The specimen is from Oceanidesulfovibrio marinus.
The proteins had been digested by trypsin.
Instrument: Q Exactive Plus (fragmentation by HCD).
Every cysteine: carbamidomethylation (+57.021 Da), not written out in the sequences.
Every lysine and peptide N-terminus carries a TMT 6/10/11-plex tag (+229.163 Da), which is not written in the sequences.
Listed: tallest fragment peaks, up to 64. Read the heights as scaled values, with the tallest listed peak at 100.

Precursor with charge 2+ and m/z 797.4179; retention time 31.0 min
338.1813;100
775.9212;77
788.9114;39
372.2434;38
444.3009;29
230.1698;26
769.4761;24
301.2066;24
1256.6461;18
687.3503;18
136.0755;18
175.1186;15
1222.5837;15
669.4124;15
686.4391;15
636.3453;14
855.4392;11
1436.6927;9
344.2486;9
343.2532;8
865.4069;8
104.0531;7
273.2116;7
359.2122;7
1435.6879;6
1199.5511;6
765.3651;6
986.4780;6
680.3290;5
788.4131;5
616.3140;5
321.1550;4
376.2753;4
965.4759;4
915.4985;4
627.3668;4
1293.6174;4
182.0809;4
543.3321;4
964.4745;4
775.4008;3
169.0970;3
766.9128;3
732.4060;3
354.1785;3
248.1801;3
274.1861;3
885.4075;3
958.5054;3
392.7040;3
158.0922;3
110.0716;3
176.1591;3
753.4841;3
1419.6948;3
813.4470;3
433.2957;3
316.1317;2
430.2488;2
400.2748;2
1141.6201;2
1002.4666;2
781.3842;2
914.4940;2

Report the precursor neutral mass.
1592.821 Da, from (m/z − 1.00728) × 2.

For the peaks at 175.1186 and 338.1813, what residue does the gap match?
They sit 163.0627 apart, and that matches tyrosine (Y) (residue mass 163.0633).

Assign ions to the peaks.
175.1186 is y1; 338.1813 is y2; 680.3290 is y6; 781.3842 is y7; 1222.5837 is y11; 1293.6174 is y12; 301.2066 is b1; 372.2434 is b2; 627.3668 is b5; 813.4470 is b6; 914.4940 is b7; 1141.6201 is b10; 1256.6461 is b11; 1419.6948 is b12; 158.0922 is y1-NH3; 321.1550 is y2-NH3; 273.2116 is a1; 344.2486 is a2; 788.4131 is p-H2O(2+); 169.0970 is int. AP; 136.0755 is immonium Y; 230.1698 is intact tag

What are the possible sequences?
AAPGTWTAGVDYR
Chance of being right: 99%
Other possibilities: none